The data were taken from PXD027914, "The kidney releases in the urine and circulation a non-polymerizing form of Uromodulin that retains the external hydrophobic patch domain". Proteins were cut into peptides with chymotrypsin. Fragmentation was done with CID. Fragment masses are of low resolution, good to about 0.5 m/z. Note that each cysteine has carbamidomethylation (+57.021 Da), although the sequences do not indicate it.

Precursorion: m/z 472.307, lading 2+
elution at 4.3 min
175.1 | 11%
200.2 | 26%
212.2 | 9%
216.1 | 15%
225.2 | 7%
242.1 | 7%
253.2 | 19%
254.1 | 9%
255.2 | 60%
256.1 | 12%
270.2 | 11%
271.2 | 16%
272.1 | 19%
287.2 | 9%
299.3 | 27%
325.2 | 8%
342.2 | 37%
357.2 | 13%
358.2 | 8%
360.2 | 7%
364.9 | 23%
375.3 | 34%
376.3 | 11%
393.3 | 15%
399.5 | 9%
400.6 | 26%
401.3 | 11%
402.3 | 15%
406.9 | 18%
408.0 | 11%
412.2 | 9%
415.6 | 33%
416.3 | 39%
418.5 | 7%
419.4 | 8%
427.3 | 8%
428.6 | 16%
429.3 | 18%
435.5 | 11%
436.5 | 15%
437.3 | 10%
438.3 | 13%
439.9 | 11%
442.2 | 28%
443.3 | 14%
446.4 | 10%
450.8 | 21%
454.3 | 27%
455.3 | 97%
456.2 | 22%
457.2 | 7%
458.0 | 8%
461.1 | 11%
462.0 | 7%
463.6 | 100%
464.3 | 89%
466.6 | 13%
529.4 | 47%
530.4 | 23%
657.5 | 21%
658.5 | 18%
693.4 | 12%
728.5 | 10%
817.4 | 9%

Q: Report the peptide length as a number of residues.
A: Number of residues: 9.

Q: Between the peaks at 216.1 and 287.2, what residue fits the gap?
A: Measured gap 71.1 versus residue mass 71.0: a match to alanine (A).

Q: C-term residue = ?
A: L/I = leucine or isoleucine.

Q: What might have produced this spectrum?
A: SGAAKKRLL (secure, 99%)

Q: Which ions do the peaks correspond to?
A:
* 463.6 = prec-H2O++
* 529.4 = y4
* 530.4 = y4 13C
* 364.9 = y6++
* 657.5 = y5
* 216.1 = b3
* 401.3 = y3
* 728.5 = y6
* 287.2 = b4

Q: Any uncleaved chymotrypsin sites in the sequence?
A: It contains 1, located after L8.

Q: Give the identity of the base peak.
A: At m/z 463.6: prec-H2O++, corresponding to the whole peptide after loss of water.

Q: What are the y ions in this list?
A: y3, y4, y5 and y6.

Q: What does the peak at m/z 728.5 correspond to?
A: That's y6 at m/z 728.5, in other words the last 6 residues (AKKRLL), charge 1+.